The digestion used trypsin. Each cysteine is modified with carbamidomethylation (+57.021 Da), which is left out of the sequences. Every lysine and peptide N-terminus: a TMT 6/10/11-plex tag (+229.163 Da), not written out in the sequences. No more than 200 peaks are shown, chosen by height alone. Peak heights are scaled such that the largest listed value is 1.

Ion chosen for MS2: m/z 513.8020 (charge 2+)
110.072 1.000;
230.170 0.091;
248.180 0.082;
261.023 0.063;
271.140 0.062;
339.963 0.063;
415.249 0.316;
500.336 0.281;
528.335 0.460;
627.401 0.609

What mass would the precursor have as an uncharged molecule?
Result 1025.589 Da; calc: (m/z − 1.00728) × 2.

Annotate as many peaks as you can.
H immonium = 110.072 | whole tag = 230.170 | b2 = 415.249 | a3 = 500.336 | b3 = 528.335 | b4 = 627.401

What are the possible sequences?
#1 ANIVHLM, 85%

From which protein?
Exportin-2 (CSE1L, P55060), residues 94 to 100.

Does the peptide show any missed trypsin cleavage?
None present.

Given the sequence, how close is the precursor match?
Theoretical m/z = 513.8020, thus error = 0.0 ppm.

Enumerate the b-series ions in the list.
b2, b3 and b4.